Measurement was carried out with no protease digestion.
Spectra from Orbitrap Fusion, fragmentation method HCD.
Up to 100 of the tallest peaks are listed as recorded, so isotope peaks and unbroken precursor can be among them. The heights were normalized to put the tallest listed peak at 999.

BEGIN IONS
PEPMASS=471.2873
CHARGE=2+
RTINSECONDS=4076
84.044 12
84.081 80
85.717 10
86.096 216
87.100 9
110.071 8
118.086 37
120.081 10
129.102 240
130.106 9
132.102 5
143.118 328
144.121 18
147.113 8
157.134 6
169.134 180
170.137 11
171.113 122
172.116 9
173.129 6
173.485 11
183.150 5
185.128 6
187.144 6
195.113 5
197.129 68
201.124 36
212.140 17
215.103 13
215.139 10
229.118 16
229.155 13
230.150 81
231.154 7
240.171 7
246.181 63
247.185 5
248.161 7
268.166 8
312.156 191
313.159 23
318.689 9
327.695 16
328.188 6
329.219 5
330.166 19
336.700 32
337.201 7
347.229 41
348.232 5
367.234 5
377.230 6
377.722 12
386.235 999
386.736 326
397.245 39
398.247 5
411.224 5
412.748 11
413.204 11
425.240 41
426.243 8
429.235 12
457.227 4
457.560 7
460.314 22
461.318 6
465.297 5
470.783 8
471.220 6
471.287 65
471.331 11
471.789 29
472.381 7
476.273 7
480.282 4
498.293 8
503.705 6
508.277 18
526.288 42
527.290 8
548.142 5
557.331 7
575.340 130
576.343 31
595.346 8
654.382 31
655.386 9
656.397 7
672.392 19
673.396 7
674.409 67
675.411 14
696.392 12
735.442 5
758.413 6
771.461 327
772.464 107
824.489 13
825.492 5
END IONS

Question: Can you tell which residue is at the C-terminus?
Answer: Valine, written V.

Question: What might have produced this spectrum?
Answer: GLPVDITKV - 99%

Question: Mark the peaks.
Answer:
y7++: 386.235
a2: 143.118
y7: 771.461
y7++ iso1: 386.736
imm. L/I: 86.096
int(PVD): 312.156
int(PV-CO): 169.134
y5: 575.340
b2: 171.113
y7 iso1: 772.464
int(TK): 230.150
imm. K-NH3: 84.081
int(PV): 197.129
y6: 674.409
precursor++: 471.287
y2: 246.181
int(PVDIT): 526.288
int(LPVD): 425.240
y3: 347.229
y1: 118.086
int(DI-CO): 201.124
int(PVDITK): 654.382
y5 iso1: 576.343
precursor++ iso1: 471.789
int(PVD) iso1: 313.159
y4: 460.314
int(DIT): 330.166
a2 iso1: 144.121
int(TK-H2O): 212.140
int(DI): 229.118
y6 iso1: 675.411
b8: 824.489
y2-NH3: 229.155
int(VD): 215.103
int(VDIT): 429.235
b7: 696.392
y7-NH3++: 377.722
b8++: 412.748
int(PV-CO) iso1: 170.137
int(IT): 215.139
b2 iso1: 172.116
imm. L/I iso1: 87.100
int(PVDITK) iso1: 655.386
int(PVDIT) iso1: 527.290
b6: 595.346
int(LPVD) iso1: 426.243
b3: 268.166
int(TK) iso1: 231.154
y5-H2O: 557.331
a3: 240.171
y7-H2O++: 377.230
y4 iso1: 461.318
int(IT-CO): 187.144
int(VDI): 328.188
y3 iso1: 348.232
y2 iso1: 247.185
b4: 367.234
b8 iso1: 825.492
y3-H2O: 329.219

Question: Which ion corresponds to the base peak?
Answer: At m/z 386.235: y7++, corresponding to the last 7 residues (PVDITKV), charge 2+.